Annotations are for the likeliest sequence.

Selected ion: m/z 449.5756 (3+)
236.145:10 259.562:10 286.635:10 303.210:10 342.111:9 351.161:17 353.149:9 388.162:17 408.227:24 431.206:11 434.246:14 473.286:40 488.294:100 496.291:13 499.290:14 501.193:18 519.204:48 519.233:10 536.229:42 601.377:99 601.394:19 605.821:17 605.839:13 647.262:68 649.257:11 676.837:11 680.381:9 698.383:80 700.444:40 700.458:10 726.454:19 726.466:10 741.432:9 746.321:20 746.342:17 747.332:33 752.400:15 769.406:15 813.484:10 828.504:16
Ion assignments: 303.21: y2+, 388.16: b3+, 488.29: y4+, 501.19: b4-H2O+, 519.20: b4+, 601.38: y5+, 647.26: b5+, 700.44: y6+, 746.32: b6+, 828.50: y7+
Candidate: HSYMQVINARK 0.99
Mods: none
Formula: C58H95N19O16S
Calculated mass: 1345.6925 Da
Matched intensity: 45%
Organism: Mus musculus
Order not shown by the fragments: H1-Y3, N8-A9, R10-K11

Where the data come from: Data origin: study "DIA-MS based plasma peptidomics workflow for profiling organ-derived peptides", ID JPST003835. Organism(s): Mus musculus. Protease treatment was omitted before the peptides were measured. For these measurements the instrument was timsTOF HT.